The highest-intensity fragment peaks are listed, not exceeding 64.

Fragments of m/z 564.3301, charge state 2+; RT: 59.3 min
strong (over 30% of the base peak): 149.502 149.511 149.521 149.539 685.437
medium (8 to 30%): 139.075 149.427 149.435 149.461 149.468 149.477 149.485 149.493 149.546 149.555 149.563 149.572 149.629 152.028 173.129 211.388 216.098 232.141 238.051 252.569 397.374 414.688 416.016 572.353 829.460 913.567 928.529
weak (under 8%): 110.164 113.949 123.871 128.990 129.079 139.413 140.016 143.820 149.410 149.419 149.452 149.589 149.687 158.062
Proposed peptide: TNNIINIIGR
Estimated probability: 90%
Molecular formula: C48H86N16O15
Calculated mass: 1126.6459 Da
Share of listed intensity explained: 15%
Cleavages seen: 4 of 9
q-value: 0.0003
Organism: Plasmodium berghei
Assigned peaks:
216.098	b2
232.141	y2
572.353	y5
685.437	y6

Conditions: Biological source: Plasmodium berghei ANKA. Sample details: strain: ANKA. Peptides were produced with trypsin as the protease. Instrument: Orbitrap Fusion Lumos.